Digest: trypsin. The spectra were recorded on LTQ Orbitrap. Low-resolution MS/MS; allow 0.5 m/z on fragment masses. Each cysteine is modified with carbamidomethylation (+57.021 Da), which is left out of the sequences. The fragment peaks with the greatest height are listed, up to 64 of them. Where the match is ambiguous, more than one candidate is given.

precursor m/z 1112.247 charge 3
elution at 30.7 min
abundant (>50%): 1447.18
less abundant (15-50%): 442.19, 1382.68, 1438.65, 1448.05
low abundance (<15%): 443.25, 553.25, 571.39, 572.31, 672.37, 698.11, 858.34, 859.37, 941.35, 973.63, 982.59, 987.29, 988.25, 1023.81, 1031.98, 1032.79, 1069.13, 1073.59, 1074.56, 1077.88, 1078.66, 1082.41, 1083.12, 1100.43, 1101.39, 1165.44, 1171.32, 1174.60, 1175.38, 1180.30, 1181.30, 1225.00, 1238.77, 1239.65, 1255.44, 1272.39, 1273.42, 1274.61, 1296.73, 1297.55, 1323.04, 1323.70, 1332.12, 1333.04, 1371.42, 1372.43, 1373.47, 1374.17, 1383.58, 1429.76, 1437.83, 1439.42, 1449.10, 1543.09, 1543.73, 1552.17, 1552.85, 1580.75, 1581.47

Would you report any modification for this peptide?
Modifications to report: none.

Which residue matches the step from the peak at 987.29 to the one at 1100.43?
Delta = 113.14; match: leucine or isoleucine (L/I) (residue mass 113.08).

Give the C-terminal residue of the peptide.
Arginine [R].

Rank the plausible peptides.
AASAVAQVKDPAAPVSWNTVVTALEDATEPLGR (prob. 99%)

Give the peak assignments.
b29++	1447.18
y4+	442.19
b29-NH3++ or b29-H2O++	1438.65
b28++	1382.68
b31++	1552.17
y10+	1100.43
b27++	1332.12
b24++	1174.60
y4+ isotope	443.25
b21++	1031.98
y20++	1077.88
b20++	982.59
y9+	987.29
y8+	858.34
y6+	672.37
b26++	1296.73
y20-H2O++	1069.13
y12+	1272.39
y11+	1171.32
y9+ isotope	988.25
y10+ isotope	1101.39
y8+ isotope	859.37
y12+ isotope	1273.42

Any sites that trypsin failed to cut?
Yes; the enzyme missed 1, after K9.

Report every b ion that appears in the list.
b20, b21, b24, b26, b27, b28, b29 and b31.